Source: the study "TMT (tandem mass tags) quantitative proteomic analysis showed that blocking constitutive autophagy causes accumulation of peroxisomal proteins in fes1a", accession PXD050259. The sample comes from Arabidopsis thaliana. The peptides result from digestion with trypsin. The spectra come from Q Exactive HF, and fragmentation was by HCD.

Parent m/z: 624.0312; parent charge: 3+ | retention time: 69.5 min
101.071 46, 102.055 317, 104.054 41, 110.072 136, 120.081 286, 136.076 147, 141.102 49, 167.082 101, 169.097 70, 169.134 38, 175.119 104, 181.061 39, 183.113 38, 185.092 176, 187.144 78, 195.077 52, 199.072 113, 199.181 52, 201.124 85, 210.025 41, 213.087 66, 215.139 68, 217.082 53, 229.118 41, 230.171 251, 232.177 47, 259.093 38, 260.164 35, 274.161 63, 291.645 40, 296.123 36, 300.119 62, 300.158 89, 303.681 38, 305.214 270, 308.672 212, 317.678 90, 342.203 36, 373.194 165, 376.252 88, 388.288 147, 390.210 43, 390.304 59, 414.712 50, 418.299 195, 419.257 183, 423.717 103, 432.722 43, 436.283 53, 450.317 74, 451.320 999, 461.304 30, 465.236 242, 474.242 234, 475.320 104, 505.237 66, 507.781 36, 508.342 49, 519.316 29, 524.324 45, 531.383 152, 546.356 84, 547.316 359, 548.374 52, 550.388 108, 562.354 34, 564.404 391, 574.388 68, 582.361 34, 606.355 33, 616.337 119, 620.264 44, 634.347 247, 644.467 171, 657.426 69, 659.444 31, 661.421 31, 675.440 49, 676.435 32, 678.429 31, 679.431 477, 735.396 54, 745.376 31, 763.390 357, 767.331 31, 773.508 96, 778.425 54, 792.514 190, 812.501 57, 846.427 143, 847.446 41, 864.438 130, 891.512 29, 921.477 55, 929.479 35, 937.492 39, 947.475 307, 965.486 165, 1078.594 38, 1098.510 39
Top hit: [+304.2071]-NQSETTLLDLK[+304.2071], probability 99%
Theoretical neutral mass: 1869.0704 Da; Explained intensity: 45%; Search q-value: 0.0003; Observed mass: 1869.072 Da
Peak assignments:
451.320: y1
564.404: y2
679.431: y3
792.514: y4
419.257: b1
547.316: b2
634.347: b3
763.390: b4
864.438: b5
965.486: b6
661.421: y3-H2O
616.337: b3-H2O
745.376: b4-H2O
846.427: b5-H2O
947.475: b6-H2O
519.316: a2
606.355: a3
735.396: a4
937.492: a6
342.203: int LLD
101.071: imm Q
102.055: imm E
305.214: whole tag